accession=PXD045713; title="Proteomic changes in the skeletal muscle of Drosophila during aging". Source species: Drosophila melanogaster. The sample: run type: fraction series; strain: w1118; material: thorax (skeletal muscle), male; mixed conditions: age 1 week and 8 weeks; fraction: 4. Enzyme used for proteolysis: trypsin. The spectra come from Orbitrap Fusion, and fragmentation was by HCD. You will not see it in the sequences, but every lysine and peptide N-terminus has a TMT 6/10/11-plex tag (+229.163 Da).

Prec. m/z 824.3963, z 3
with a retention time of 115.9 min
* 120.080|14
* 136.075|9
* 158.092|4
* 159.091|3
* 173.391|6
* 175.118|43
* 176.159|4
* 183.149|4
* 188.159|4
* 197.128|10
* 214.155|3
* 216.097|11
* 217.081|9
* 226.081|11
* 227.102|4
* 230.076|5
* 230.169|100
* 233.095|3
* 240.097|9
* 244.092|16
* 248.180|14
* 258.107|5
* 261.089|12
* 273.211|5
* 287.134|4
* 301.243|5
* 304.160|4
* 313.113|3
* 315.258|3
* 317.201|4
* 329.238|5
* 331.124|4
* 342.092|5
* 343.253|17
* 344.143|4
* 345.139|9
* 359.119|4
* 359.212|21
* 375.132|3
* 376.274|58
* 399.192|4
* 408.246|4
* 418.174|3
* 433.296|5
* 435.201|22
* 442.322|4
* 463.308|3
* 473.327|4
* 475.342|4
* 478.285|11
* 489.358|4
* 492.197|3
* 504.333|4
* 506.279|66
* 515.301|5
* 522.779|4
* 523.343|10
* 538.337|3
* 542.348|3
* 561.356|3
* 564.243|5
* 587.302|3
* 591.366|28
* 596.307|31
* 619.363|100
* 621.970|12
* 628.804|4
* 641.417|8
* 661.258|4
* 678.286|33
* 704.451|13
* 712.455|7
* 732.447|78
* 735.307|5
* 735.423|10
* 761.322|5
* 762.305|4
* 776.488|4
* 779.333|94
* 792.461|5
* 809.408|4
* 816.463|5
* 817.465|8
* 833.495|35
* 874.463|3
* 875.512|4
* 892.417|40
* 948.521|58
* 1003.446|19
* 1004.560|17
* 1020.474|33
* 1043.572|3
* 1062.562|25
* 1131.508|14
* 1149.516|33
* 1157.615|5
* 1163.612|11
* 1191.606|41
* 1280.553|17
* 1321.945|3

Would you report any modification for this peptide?
Negative.

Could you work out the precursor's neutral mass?
(m/z − 1.00728) × 3 = 2470.167 Da.

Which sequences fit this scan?
* EFILTDNEMEQITNEMER (90%)

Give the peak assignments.
120.080 is immonium F, 158.092 is y1-NH3, 175.118 is y1, 216.097 is internal TN, 217.081 is internal TD, 226.081 is internal NE-H2O, 230.076 is internal DN, 230.169 is cleaved tag, 233.095 is internal EM-CO, 240.097 is internal EQ-H2O, 244.092 is internal NE, 258.107 is internal EQ, 261.089 is internal EM, 287.134 is y2-NH3, 304.160 is y2, 313.113 is internal TDN-H2O, 331.124 is internal TDN, 345.139 is internal TNE, 359.119 is internal DNE, 359.212 is b1, 375.132 is internal NEM, 418.174 is y3-NH3, 435.201 is y3, 478.285 is a2, 506.279 is b2, 564.243 is y4, 591.366 is a3, 619.363 is b3, 661.258 is y5-NH3, 678.286 is y5, 704.451 is a4, 732.447 is b4, 761.322 is y6-H2O, 762.305 is y6-NH3, 779.333 is y6, 833.495 is b5, 892.417 is y7, 948.521 is b6, 1003.446 is y8-NH3, 1020.474 is y8, 1062.562 is b7, 1131.508 is y9-H2O, 1149.516 is y9, 1163.612 is a8, 1191.606 is b8, 1280.553 is y10

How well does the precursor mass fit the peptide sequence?
The calculated m/z comes out at 824.3926, for an error of +4.5 ppm.

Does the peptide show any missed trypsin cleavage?
No site was missed.